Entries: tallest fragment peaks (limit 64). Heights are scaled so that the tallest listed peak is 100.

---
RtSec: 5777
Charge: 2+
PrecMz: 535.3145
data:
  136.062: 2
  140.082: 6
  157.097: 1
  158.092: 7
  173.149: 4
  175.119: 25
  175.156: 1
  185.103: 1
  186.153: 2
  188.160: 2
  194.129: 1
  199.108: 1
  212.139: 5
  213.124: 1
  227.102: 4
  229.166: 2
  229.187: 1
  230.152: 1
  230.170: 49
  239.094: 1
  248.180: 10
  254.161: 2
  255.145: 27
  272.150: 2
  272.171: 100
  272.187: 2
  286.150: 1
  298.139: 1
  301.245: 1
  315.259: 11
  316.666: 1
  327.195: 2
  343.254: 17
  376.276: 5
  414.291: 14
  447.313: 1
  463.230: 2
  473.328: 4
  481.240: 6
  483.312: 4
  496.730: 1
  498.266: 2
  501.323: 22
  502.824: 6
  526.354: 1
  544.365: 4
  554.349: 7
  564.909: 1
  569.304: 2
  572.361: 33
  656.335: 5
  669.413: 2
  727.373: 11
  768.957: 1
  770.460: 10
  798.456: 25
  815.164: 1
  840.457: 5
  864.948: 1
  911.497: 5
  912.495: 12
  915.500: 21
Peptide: (tmt)-IASAPEPR - 99%
PTMs: a TMT 6/10/11-plex tag on the N-terminus
Molecular formula: C44[13C]4H81N12[15N]O14
Calculated mass: 1068.6130 Da
Share of listed intensity explained: 77%
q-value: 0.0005
Protein match: Coiled-coil and C2 domain-containing protein 1A (CC2D1A, Q6P1N0)
Organism: Homo sapiens
Precursor neutral mass: 1068.614 Da
Residues the ladder does not order: none
Fragment assignments: 175.119 = y1 +R, 272.171 = y2 +P, 498.266 = y4 +PE, 569.304 = y5 +A, 656.335 = y6 +S, 727.373 = y7 +A, 343.254 = b1 +(tmt)-I, 414.291 = b2 +A, 501.323 = b3 +S, 572.361 = b4 +A, 669.413 = b5 +P, 798.456 = b6 +E, 158.092 = y1-17, 254.161 = y2-18, 255.145 = y2-17, 481.240 = y4-17, 483.312 = b3-18, 554.349 = b4-18, 315.259 = a1, 473.328 = a3, 544.365 = a4, 770.460 = a6, 199.108 = int. PE-28, 227.102 = int. PE, 298.139 = int. APE, 230.170 = whole tag

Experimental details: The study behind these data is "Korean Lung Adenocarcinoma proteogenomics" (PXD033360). The sample is from Homo sapiens. The sample: material: lung tissue; clinical group: never-smoker lung adenocarcinoma without EGFR or ALK alteration; extract: tryptic peptides, high-pH reversed-phase fraction, global proteome; fraction: 12. Enzymatic digestion was performed using trypsin. MS instrument: Q Exactive | fragmentation: HCD.